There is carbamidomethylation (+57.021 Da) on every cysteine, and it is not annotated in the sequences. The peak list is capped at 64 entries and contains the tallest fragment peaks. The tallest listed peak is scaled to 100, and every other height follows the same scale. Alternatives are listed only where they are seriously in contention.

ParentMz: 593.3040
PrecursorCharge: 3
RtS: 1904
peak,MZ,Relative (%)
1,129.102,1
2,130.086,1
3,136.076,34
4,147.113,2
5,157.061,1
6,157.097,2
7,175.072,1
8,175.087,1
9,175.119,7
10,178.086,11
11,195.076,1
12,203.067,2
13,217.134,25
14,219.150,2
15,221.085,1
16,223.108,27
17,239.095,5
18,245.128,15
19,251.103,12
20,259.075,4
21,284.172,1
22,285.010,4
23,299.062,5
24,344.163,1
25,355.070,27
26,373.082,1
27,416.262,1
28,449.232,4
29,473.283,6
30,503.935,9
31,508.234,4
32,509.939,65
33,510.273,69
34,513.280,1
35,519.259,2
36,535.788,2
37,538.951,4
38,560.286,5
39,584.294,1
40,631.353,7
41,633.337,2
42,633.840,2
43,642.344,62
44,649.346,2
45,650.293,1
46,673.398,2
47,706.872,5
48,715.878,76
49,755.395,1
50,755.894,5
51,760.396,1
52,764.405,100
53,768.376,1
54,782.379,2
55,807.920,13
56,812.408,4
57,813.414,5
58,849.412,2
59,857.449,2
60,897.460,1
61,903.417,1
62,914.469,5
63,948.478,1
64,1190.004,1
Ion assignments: 764.405: y15 2+ | 715.878: y14 2+ | 510.273: y15 3+ iso1 | 509.939: y15 3+ | 642.344: y13 2+ | 136.076: immonium Y | 223.108: a2 | 217.134: internal PF-CO | 245.128: internal PF | 807.920: y16 2+ | 251.103: b2 | 175.119: y1 | 631.353: y7 | 473.283: y5 | 706.872: y14-H2O 2+ | 755.894: y15-NH3 2+ | 914.469: y10 | 538.951: y16 3+ | 535.788: y11 2+ | 633.840: y13-H2O 2+ iso1 | 633.337: y13-H2O 2+ | 857.449: y9 | 584.294: y12-NH3 2+ | 760.396: y8 | 755.395: y15-H2O 2+ | 416.262: y4
Top hit: YSPFVNRGPEGTGGALR
Chance of being right: 0.99
Alternative assignments: -
Modified residues: none; Precursor error: -0.3 ppm; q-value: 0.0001; Protein match: Slr1908 protein (slr1908, P73103); Protein's organism: Synechocystis sp.; Neutral mass: 1776.890 Da; Residues whose order the peaks leave open: V5-N6, G11-T12, G14-L16

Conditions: Organism: Synechocystis sp. PCC 6803 substr. GT-I. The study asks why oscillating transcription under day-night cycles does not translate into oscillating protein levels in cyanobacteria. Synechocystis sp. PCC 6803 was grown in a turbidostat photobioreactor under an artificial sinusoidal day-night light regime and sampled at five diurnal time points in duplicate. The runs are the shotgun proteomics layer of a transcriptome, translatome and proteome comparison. Sample details: strain: PCC 6803 substrain GT-I; material: cells; medium: BG-11; setting: turbidostat photobioreactor, artificial day-night light regime, 7% CO2. Enzyme used for proteolysis: trypsin. Acquisition details: instrument Q Exactive HF, fragmentation HCD.